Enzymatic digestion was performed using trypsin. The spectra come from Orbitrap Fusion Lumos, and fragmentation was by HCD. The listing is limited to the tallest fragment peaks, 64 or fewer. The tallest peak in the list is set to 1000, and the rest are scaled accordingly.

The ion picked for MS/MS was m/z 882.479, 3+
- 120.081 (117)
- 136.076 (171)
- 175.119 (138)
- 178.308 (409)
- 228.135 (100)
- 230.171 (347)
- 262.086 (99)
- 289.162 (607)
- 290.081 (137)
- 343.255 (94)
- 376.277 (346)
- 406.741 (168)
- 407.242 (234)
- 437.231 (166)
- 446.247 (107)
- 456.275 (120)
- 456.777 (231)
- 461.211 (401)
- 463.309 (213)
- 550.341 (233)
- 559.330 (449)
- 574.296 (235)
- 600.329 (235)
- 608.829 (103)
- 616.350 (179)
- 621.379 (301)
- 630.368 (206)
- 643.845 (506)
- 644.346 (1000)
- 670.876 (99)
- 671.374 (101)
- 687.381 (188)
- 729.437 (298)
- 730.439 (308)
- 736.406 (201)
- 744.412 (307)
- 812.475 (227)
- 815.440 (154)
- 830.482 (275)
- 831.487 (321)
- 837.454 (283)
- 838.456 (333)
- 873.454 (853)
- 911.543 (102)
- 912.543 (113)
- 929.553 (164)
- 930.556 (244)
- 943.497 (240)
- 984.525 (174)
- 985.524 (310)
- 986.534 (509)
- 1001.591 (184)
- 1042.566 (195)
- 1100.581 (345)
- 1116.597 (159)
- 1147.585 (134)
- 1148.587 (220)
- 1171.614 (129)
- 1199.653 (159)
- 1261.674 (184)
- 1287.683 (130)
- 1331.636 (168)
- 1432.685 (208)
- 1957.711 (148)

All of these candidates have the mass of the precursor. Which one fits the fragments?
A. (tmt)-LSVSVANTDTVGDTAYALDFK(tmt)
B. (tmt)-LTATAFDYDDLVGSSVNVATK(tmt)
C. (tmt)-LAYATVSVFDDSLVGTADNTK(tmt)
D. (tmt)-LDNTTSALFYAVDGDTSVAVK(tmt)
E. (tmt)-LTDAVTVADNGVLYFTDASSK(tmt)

Select E ((tmt)-LTDAVTVADNGVLYFTDASSK(tmt)). Looking at matched b and y ions, we get 5 for A, 2 for B, 2 for C, 2 for D and 15 for E.

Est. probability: 0.99
Peak identities: 376.28 (y1); 463.31 (y2); 550.34 (y3); 621.38 (y4); 736.41 (y5); 837.45 (y6); 984.53 (y7); 1147.59 (y8); 574.30 (y8++); 343.26 (b1); 559.33 (b3); 630.37 (b4); 729.44 (b5); 830.48 (b6); 929.55 (b7); 671.37 (y10-H2O++); 812.48 (b6-H2O); 911.54 (b7-H2O); 120.08 (immonium F); 136.08 (immonium Y); 230.17 (tag ion); 912.54 (b7-H2O isotope)